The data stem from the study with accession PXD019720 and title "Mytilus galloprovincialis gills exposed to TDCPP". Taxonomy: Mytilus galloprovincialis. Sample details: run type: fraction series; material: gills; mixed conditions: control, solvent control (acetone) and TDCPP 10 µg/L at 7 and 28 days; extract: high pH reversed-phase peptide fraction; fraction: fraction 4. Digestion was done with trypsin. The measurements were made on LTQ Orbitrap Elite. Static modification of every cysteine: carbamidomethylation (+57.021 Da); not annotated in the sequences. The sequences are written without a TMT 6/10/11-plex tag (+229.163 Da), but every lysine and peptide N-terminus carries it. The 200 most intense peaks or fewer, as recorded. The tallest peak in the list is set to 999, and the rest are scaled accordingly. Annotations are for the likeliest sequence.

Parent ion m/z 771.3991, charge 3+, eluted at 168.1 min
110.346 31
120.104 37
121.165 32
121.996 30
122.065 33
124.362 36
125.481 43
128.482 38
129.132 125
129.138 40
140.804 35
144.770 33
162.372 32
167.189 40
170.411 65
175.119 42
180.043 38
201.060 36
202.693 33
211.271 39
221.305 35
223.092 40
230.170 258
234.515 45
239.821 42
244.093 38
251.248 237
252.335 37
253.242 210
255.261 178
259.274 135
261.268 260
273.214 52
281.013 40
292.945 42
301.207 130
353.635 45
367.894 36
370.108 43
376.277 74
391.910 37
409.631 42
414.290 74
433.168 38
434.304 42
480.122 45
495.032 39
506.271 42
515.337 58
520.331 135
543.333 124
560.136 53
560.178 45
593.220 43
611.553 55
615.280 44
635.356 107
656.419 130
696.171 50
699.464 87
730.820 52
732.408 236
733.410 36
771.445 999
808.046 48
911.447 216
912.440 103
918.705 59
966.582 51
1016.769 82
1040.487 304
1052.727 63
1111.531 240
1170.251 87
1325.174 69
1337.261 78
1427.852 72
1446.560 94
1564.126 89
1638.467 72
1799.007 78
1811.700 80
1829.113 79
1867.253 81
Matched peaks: 129.13 reporter ion, 129.14 reporter ion, 230.17 whole tag, 376.28 y1, 520.33 y3, 635.36 y4, 732.41 y5, 733.41 y5+i, 911.45 b6, 1040.49 b7, 1111.53 b8
Peptide call: FFNSADEAIQDIPDGSK (0.90)
Molecular formula: C97[13C]8H160N22[15N]2O34; Calculated mass: 2311.1738 Da; Bonds covered: 7 of 16; From protein: Succinyl-CoA:3-ketoacid-coenzyme A transferase (MGAL_10B079611, A0A8B6FUS2); Protein positions: 44-60; Observed mass: 2311.175 Da